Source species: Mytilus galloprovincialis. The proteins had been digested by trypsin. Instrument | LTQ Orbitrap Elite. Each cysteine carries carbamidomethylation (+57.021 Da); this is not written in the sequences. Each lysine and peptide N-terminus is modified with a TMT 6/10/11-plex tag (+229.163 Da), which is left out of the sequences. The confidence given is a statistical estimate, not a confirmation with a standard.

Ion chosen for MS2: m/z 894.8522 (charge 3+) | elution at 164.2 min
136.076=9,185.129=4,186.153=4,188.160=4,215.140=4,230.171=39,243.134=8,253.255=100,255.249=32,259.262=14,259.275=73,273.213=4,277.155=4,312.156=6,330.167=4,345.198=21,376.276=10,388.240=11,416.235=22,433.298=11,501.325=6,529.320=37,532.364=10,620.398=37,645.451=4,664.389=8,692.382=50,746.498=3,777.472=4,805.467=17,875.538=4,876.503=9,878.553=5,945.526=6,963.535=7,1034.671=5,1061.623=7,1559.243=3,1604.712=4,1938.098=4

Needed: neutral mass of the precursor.
Take the m/z, subtract 1.00728, multiply what remains by 3, and you get 2681.535 Da.

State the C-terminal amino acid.
That is lysine (K).

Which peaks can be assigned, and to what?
{"376.28": "y1 +K", "620.40": "y3 +PF", "1034.67": "y5 +GK", "345.20": "b1 +D", "416.24": "b2 +A", "529.32": "b3 +L", "692.38": "b4 +Y", "805.47": "b5 +I", "876.50": "b6 +A", "963.54": "b7 +S", "945.53": "b7-H2O", "388.24": "a2", "501.33": "a3", "664.39": "a4", "777.47": "a5", "185.13": "int. AL", "215.14": "int. TL", "243.13": "int. LE", "277.16": "int. LY", "312.16": "int. SLE-H2O", "330.17": "int. SLE", "136.08": "Y immonium", "230.17": "cleaved tag"}

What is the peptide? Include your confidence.
DALYIASLETLDNGKPFK
Estimated probability: 0.99
Alternatives: -

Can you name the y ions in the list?
y1, y3 and y5.